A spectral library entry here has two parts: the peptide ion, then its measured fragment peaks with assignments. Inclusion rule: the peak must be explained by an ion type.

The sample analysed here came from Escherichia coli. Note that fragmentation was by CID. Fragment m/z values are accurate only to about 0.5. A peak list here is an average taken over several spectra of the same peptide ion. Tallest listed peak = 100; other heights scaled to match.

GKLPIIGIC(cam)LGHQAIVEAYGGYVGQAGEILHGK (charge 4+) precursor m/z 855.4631
567.40 | 4 y5,
753.40 | 15 y7,
754.50 | 6 y7 isotope,
786.80 | 11 b15^2,
824.50 | 13 y8,
825.60 | 5 y8 isotope,
900.70 | 8 b17^2,
981.20 | 5 y19^2,
1009.50 | 32 y10,
1010.50 | 14 y10 isotope,
1017.70 | 10 b19^2,
1041.20 | 100 y30^3,
1046.20 | 4 b20^2,
1074.80 | 23 b21^2,
1078.80 | 24 y31^3,
1108.60 | 8 y11,
1109.50 | 5 y11 isotope,
1149.30 | 4 y22^2,
1156.20 | 16 b22^2,
1205.80 | 6 b23^2,
1385.60 | 5 y14
Match confidence: 99%